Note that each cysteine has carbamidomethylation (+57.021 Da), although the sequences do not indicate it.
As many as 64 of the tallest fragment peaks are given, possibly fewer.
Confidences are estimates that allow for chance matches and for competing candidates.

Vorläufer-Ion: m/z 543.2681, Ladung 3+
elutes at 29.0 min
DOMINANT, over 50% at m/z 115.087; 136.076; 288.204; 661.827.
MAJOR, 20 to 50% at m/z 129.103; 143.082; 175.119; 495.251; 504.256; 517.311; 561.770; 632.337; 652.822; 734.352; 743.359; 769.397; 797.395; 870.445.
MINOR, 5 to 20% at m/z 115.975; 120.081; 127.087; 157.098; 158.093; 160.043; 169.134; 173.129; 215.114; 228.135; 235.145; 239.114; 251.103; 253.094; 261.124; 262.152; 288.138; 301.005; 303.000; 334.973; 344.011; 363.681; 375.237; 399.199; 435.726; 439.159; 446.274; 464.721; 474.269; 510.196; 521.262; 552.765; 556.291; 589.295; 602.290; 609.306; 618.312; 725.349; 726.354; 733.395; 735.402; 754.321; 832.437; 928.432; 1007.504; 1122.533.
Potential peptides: {"[+43.0058]-VYSLDHTHDAALSR": "90%"}
Precursor error: +4.6 ppm
Intensity explained: 62%
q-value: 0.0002
Protein: HD/PDEase domain-containing protein (NITINOP_3143, A0A0S4KUM5)
Position in protein: 442-455
Organism: Candidatus Nitrospira
Residues whose order the peaks leave open: none
Peak identities:
- a1, 115.087
- imm Y, 136.076
- b1, 143.082
- y1-NH3, 158.093
- y1, 175.119
- int(HT), 239.114
- int(YS), 251.103
- int(DH), 253.094
- y2, 262.152
- b2-H2O, 288.138
- y3, 375.237
- y8++, 435.726
- y4, 446.274
- y9-H2O++, 495.251
- y9++, 504.256
- y5, 517.311
- y10-H2O++, 552.765
- y10++, 561.770
- y11-H2O++, 609.306
- y11++, 618.312
- y6, 632.337
- y12-H2O++, 652.822
- y12++, 661.827
- y13-H2O++, 734.352
- y13++, 743.359
- y7, 769.397
- y8, 870.445
- y9, 1007.504
- y10, 1122.533

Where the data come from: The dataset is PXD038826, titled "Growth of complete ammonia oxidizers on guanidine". Species of origin: Candidatus Nitrospira inopinata. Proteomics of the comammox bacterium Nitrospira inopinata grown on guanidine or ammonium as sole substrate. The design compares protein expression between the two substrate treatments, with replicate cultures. The digesting enzyme was trypsin. Fragmentation was carried out by HCD, with Q Exactive HF as the instrument.